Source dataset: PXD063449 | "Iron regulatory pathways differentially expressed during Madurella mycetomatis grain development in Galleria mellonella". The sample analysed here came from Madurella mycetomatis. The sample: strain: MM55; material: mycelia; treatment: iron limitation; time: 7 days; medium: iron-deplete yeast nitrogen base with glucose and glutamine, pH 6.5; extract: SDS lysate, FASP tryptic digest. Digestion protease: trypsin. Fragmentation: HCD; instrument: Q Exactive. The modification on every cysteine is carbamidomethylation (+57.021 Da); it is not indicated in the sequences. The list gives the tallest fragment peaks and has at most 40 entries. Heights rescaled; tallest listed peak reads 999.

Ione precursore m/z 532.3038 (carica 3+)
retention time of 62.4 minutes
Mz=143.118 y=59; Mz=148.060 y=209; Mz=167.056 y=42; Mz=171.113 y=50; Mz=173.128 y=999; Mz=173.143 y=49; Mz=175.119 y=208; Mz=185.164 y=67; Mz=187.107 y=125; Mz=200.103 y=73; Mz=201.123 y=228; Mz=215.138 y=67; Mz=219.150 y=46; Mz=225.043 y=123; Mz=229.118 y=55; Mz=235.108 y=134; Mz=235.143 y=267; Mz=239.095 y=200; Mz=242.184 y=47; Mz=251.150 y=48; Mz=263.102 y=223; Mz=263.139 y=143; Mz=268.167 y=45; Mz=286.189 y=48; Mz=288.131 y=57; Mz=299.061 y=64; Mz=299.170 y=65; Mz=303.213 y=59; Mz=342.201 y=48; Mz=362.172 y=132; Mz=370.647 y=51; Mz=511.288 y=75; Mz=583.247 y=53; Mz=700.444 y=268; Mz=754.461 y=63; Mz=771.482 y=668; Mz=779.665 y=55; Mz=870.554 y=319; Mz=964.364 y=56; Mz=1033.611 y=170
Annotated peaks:
- 143.118: int(VA-CO)
- 171.113: int(VA)
- 173.128: a2
- 175.119: y1
- 201.123: b2
- 235.108: int(FD-CO)
- 235.143: int(VY-CO)
- 242.184: int(LK)
- 263.102: int(FD)
- 263.139: int(VY)
- 286.189: y2-NH3
- 303.213: y2
- 362.172: int(FDV)
- 700.444: y6
- 754.461: y7-NH3
- 771.482: y7
- 870.554: y8
- 1033.611: y9
Likeliest peptide: SIFDVYVAGQVLKR [0.99]
PTMs: none; Theoretical neutral mass: 1593.8879 Da; Explained intensity: 71%; Bonds covered: 7 of 13; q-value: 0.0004; Protein: phosphoserine transaminase (MMYC01_208577, A0A175W2P4); Position in protein: 288-301; Neutral mass: 1593.890 Da; Peptide ends: one end was not made by the enzyme